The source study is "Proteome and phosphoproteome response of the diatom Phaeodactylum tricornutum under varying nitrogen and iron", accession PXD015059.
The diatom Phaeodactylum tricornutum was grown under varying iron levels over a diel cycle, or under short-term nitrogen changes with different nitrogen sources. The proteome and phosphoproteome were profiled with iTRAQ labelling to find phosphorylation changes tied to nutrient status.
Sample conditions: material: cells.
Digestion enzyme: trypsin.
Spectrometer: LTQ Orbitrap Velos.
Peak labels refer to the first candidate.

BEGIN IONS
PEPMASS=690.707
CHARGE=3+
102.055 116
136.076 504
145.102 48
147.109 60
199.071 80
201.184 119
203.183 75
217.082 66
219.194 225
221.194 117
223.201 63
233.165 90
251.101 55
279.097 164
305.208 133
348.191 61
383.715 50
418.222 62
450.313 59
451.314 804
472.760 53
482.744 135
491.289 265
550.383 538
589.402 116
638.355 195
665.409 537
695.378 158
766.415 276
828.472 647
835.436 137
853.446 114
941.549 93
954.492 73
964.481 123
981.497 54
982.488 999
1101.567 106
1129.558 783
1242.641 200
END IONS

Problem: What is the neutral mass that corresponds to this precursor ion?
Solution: Neutral mass = 3 × (m/z − 1.00728) = 2069.099 Da.

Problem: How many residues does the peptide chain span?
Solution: It has 12 residues.

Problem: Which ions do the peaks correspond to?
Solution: E immonium = 102.055 | Y immonium = 136.076 | internal SE-H2O = 199.071 | internal SE = 217.082 | internal YD-CO = 251.101 | internal YD = 279.097 | y1 = 451.314 | b1 = 491.289 | y2 = 550.383 | b2 = 638.355 | y3 = 665.409 | b3 = 695.378 | b4 = 766.415 | y4 = 828.472 | b5-H2O = 835.436 | b5 = 853.446 | y5 = 941.549 | a6 = 954.492 | b6-H2O = 964.481 | b6 = 982.488 | a7 = 1101.567 | b7 = 1129.558 | b8 = 1242.641

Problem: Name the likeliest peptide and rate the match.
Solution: [iTRAQ8plex]-WFGASEFIYDVK[iTRAQ8plex]
ID confidence: very high

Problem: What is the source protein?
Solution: GUN4-like domain-containing protein (PTTT1_LOCUS35405, A0A8J9TSA2), residues 71 to 82.

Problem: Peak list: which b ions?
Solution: b1, b2, b3, b4, b5, b6, b7 and b8.

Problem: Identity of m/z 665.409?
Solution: The ion observed at m/z 665.409 is y3. It represents the last 3 residues (DVK), charge 1+.

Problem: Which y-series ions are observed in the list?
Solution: y1, y2, y3, y4 and y5.